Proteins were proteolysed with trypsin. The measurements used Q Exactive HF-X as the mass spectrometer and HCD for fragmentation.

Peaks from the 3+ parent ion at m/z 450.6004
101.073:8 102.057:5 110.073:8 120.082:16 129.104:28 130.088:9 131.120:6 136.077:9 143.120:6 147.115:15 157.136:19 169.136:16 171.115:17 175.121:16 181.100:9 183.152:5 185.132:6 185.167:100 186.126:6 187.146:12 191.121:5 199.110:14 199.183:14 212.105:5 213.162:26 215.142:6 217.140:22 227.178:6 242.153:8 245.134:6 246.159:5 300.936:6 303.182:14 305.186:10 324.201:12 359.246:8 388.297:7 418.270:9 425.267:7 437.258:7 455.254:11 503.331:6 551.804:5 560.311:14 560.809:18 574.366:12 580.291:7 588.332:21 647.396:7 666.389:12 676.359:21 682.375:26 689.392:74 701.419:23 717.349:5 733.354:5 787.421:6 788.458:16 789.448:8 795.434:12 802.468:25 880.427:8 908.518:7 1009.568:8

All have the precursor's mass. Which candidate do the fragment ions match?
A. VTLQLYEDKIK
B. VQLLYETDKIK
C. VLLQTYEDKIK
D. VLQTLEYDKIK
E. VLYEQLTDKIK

D, peptide VLQTLEYDKIK.

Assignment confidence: 99%
Explained peaks:
- a2, 185.167
- y1-H2O, 129.104
- b2, 213.162
- y9-NH3++, 560.809
- y1, 147.115
- y9-H2O++, 560.311
- y5, 666.389
- y6, 795.434
- imm Y, 136.077
- y1-NH3, 130.088
- y8, 1009.568
- imm Q, 101.073
- y7, 908.518
- y3, 388.297
- imm E, 102.057